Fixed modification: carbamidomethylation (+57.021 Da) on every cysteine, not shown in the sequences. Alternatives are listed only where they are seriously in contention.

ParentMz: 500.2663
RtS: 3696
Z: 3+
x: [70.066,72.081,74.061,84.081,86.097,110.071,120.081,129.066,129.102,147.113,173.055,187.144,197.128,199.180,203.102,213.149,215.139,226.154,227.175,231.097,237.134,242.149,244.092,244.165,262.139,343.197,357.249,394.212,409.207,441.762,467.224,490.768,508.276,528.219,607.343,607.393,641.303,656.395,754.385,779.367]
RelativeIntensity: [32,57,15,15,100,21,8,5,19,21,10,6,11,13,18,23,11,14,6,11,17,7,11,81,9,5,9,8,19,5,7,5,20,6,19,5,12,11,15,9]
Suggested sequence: TEVHPSGAIVVFDK [0.99]
PTMs: none | Matched intensity: 62% | Bonds covered: 8 of 13 | Source protein: GAMM1 protein (CNAG_06946, J9VKZ1) | Position in protein: 232-245 | Observed mass: 1497.777 Da
Identified fragments:
| m/z | ion |
|---|---|
| 70.066 | Imm-P |
| 72.081 | Imm-V |
| 74.061 | y1^2 |
| 84.081 | Imm-K-17 |
| 86.097 | Imm-L/I |
| 110.071 | Imm-H |
| 120.081 | Imm-F |
| 129.066 | int. GA |
| 129.102 | y1-18 |
| 147.113 | y1 |
| 203.102 | a2 |
| 231.097 | b2 |
| 237.134 | int. VH |
| 242.149 | int. GAI |
| 262.139 | y2 |
| 409.207 | y3 |
| 467.224 | b4 |
| 508.276 | y4 |
| 607.343 | y5 |
| 779.367 | b8 |

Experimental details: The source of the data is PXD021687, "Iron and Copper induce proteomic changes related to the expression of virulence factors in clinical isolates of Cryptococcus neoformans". Species of origin: Cryptococcus neoformans VNI. The peptides come from proteins digested with trypsin. The mass spectrometer was Q Exactive HF.